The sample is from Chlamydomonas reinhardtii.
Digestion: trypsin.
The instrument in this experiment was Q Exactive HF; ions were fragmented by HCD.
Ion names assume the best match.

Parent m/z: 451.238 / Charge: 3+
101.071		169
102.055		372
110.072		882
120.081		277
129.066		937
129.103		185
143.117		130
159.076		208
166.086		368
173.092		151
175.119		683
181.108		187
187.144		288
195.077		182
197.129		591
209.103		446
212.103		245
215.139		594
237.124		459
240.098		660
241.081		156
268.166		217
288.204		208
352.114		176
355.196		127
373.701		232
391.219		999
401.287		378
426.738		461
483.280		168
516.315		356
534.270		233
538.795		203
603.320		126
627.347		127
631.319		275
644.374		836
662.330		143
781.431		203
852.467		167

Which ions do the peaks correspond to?
175.119 = y(1), 288.204 = y(2), 401.287 = y(3), 516.315 = y(4), 644.374 = y(5), 781.431 = y(6), 391.219 = y(6)++, 852.467 = y(7), 426.738 = y(7)++, 483.280 = y(8)++, 627.347 = y(5)-NH3, 538.795 = y(9)-H2O++, 603.320 = y(10)-NH3++, 240.098 = b(2)-H2O, 241.081 = b(2)-NH3, 102.055 = a(1), 181.108 = internal AH-CO, 209.103 = internal AH, 101.071 = immonium Q, 110.072 = immonium H

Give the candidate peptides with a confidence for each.
1. EQELAHQDIIR	near certain

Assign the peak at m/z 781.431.
That's y(6) at m/z 781.431, in other words the last 6 residues (HQDIIR), charge 1+.

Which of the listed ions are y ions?
y1, y2, y3, y4, y5, y6, y7 and y8.

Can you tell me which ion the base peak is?
m/z 391.219 is assigned as y(6)++, that is, the last 6 residues (HQDIIR), charge 2+.

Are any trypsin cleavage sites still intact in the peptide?
Missed cleavages: none.